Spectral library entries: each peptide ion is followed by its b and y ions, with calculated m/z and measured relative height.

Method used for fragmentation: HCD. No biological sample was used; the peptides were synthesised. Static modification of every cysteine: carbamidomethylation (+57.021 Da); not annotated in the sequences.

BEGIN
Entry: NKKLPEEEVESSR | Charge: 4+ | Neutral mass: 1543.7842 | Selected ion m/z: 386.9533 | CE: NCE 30
| m/z | Intensity | ion |
| :--- | :--- | :--- |
| 175.095 | 4.0 | y3^2+ |
| 175.119 | 26.0 | y1 |
| 242.666 | 2.0 | b4^2+ |
| 262.151 | 22.0 | y2 |
| 291.192 | 2.0 | b5^2+ |
| 349.183 | 100.0 | y3 |
| 355.713 | 5.0 | b6^2+ |
| 371.240 | 8.0 | b3 |
| 418.193 | 1.0 | y7^2+ |
| 420.235 | 9.0 | b7^2+ |
| 478.226 | 64.0 | y4 |
| 484.324 | 27.0 | b4 |
| 484.756 | 8.0 | b8^2+ |
| 531.241 | 2.0 | y9^2+ |
| 577.294 | 7.0 | y5 |
| 710.420 | 16.0 | b6 |
| 835.379 | 3.0 | y7 |
| 839.462 | 22.0 | b7 |
| 968.505 | 21.0 | b8 |
END

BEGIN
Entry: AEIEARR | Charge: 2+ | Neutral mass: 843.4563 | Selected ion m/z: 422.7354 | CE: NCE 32
| m/z | Intensity | ion |
| :--- | :--- | :--- |
| 175.119 | 100.0 | y1 |
| 201.087 | 43.0 | b2 |
| 314.171 | 3.0 | b3 |
| 322.696 | 55.0 | y5^2+ |
| 387.217 | 16.0 | y6^2+ |
| 402.257 | 13.0 | y3 |
| 531.300 | 22.0 | y4 |
| 644.384 | 23.0 | y5 |
| 670.352 | 5.0 | b6 |
END

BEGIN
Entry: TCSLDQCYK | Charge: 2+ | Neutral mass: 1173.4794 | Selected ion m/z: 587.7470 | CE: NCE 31
| m/z | Intensity | ion |
| :--- | :--- | :--- |
| 147.113 | 7.0 | y1 |
| 262.086 | 32.0 | b2 |
| 310.176 | 8.0 | y2 |
| 349.118 | 8.0 | b3 |
| 470.207 | 17.0 | y3 |
| 537.223 | 7.0 | y8^2+ |
| 577.229 | 1.0 | b5 |
| 598.265 | 17.0 | y4 |
| 713.292 | 35.0 | y5 |
| 826.376 | 24.0 | y6 |
| 913.408 | 100.0 | y7 |
| 1073.439 | 4.0 | y8 |
END